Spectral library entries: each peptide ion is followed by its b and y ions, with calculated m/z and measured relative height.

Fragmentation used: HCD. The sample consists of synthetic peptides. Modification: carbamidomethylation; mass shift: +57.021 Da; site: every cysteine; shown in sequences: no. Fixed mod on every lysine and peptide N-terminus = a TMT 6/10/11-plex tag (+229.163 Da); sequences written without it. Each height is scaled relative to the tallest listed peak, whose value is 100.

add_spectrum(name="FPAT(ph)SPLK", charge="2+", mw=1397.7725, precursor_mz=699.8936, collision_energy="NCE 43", mz_values=[376.276,377.239,474.291,489.360,545.328,586.413,673.445], intensity_values=[72,100,9,12,9,75,27], ion=["y1","b1","b2","y2","b3","y3","y4"])

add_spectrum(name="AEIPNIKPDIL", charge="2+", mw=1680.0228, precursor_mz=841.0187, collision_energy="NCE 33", mz_values=[245.186,301.207,430.250,457.266,543.334,569.855,612.889,640.387,718.929,754.430,775.471,814.524,867.514,927.608,1041.651,1138.703,1251.787,1380.830], intensity_values=[1,8,36,4,41,2,56,3,100,4,31,8,6,2,1,29,3,2], ion=["y2","b1","b2","y4","b3","y8++","b7++","b4","b9++","b5","b10++","y5","b6","y6","y7","y8","y9","y10"])

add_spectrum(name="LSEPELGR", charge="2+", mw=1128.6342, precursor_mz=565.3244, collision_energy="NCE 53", mz_values=[175.119,232.140,343.254,345.224,430.286,474.267,559.329,571.320,656.382], intensity_values=[100,19,61,22,59,3,35,10,4], ion=["y1","y2","b1","y3","b2","y4","b3","y5","b4"])